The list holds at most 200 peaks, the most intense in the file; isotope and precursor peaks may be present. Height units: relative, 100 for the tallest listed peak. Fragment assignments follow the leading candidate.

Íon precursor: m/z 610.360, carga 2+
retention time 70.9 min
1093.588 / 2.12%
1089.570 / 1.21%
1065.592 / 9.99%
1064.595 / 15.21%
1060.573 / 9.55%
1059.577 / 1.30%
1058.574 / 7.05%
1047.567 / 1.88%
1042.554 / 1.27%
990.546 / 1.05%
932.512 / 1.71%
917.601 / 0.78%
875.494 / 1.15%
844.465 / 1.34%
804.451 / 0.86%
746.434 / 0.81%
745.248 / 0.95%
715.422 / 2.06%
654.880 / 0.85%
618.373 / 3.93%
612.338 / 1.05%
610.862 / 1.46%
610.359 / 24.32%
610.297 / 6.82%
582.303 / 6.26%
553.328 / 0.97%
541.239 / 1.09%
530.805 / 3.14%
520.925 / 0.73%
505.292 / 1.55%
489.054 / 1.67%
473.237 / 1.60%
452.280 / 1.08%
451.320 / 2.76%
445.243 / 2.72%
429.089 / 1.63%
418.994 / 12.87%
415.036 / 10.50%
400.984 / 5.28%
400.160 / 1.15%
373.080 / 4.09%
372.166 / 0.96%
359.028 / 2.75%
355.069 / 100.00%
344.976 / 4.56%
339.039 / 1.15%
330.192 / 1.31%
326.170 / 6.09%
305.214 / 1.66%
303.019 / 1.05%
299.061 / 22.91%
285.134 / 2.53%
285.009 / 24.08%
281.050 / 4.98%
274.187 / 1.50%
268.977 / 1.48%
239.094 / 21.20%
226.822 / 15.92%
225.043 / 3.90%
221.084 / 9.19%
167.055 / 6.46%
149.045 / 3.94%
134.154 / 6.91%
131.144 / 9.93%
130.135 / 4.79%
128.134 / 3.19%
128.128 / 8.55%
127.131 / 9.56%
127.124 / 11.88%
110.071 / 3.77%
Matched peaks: 715.422 (y6+) | 844.465 (y7+ +E) | 505.292 (b2+ +(+304.21)-AE) | 618.373 (b3+ +L) | 804.451 (b4+ +W) | 875.494 (b5+ +A) | 932.512 (b6+ +G) | 610.359 (precursor++) | 305.214 (intact tag) | 127.124 (reporter) | 127.131 (reporter) | 128.128 (reporter) | 128.134 (reporter) | 130.135 (reporter) | 131.144 (reporter) | 134.154 (reporter) | 610.862 (precursor++ iso1)
Possible identities:
1. (+304.21)-AELWAGIR (90%)
Modified residues: a TMTpro tag on the N-terminus
Molecular formula: C50[13C]7H91N13[15N]2O14
Calculated monoisotopic mass: 1218.7045 Da
Intensity explained: 21%
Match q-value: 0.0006
Precursor neutral mass: 1218.705 Da

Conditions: Proteins were digested with trypsin. The spectra were recorded on Orbitrap Fusion Lumos.